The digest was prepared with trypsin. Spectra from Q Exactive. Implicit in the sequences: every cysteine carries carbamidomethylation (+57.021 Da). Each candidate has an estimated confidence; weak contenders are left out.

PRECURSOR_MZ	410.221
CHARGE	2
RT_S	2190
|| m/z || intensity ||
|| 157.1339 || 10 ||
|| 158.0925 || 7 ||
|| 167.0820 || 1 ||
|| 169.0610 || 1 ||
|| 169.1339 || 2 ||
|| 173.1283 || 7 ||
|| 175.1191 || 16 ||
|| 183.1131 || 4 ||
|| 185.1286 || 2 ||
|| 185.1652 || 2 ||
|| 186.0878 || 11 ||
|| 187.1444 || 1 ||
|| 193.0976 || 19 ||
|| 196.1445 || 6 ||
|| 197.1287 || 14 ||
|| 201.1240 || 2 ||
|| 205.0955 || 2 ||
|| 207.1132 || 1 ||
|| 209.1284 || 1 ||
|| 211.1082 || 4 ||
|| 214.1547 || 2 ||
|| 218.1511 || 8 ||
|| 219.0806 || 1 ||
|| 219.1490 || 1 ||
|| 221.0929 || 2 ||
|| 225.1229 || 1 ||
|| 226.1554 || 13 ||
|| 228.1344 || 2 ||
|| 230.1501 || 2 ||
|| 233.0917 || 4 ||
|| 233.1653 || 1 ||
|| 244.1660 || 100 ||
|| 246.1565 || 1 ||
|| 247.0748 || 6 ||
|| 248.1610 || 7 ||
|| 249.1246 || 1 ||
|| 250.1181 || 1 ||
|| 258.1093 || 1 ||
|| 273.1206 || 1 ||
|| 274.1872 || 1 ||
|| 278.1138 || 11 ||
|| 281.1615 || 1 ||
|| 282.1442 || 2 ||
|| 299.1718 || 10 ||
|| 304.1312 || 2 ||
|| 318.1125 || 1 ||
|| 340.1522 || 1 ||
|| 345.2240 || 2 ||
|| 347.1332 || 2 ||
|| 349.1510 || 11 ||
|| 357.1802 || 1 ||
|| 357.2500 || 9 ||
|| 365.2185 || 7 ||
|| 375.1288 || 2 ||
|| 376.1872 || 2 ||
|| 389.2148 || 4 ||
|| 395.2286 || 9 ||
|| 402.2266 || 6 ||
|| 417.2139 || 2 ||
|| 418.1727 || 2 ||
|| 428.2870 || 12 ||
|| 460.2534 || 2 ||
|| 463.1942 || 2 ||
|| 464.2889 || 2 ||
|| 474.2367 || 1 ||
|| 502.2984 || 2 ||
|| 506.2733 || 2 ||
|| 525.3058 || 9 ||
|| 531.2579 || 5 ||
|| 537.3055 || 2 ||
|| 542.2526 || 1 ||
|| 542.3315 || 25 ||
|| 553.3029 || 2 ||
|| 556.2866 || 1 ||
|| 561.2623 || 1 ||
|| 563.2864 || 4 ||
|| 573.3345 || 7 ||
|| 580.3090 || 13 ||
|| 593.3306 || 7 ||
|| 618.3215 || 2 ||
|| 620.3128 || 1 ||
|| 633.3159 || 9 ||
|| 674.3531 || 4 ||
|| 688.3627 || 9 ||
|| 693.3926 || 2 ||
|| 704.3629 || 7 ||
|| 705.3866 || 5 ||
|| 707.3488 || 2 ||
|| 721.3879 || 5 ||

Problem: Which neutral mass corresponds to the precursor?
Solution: Take the m/z, subtract 1.00728, multiply what remains by 2, and you get 818.427 Da.

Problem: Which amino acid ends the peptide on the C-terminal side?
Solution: K = lysine.

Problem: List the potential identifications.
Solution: GGYNALPK [99%]

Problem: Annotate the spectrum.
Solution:
ion	m/z
y2-H2O	226.1554
y2	244.1660
a3	250.1181
b3	278.1138
int. NAL	299.1718
int. YNA	349.1510
y3	357.2500
b4-NH3	375.1288
y4	428.2870
b5	463.1942
y5-NH3	525.3058
y5	542.3315
y6-NH3	688.3627
Probably mixed in: VQEVFAK (2+), giving y2 218.1511, b2 228.1344, b3 357.1802, y3 365.2185, y4 464.2889, y5 593.3306, b6 674.3531, y6 721.3879